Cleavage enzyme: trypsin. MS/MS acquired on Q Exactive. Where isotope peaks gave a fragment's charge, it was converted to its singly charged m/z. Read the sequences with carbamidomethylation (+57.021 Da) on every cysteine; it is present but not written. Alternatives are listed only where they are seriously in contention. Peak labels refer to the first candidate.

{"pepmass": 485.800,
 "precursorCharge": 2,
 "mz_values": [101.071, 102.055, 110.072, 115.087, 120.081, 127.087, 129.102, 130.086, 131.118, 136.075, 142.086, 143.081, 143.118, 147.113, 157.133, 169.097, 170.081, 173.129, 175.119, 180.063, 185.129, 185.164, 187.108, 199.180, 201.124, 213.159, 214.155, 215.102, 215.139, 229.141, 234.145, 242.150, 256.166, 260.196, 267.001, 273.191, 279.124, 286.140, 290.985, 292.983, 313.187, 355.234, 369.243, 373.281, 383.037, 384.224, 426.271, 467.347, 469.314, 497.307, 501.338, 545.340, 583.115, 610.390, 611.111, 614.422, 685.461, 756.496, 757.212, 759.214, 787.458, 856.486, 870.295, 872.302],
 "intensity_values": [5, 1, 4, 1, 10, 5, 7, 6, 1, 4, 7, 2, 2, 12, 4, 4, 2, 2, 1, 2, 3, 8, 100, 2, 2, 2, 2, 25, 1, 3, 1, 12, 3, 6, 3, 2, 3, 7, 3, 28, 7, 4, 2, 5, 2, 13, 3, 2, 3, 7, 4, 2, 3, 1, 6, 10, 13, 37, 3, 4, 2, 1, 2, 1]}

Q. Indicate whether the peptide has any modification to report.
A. No, none.

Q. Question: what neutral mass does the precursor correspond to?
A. A neutral mass of 969.585 Da follows from (m/z − 1.00728) × 2.

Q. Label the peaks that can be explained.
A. {"187.108": "a2", "756.496": "y7", "215.102": "b2", "685.461": "y6", "384.224": "int. AALQ", "147.113": "y1", "242.150": "int. LQ", "614.422": "y5", "286.140": "b3", "129.102": "y1-H2O", "313.187": "int. ALQ", "130.086": "y1-NH3", "260.196": "y2", "373.281": "y3", "101.071": "imm. Q", "355.234": "int. LQI", "157.133": "int. AL-CO", "501.338": "y4", "185.129": "int. AL", "256.166": "int. AAL", "426.271": "int. ALQI", "143.081": "int. AA", "214.155": "int. LQ-CO", "115.087": "int. AA-CO"}

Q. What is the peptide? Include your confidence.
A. DVAALQILK
Posterior probability: 0.99
Other possibilities: none

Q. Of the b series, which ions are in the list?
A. b2 and b3.

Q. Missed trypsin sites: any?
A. The peptide contains none.

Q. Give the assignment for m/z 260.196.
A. The ion at m/z 260.196 is y2, corresponding to the last 2 residues (LK), charge 1+.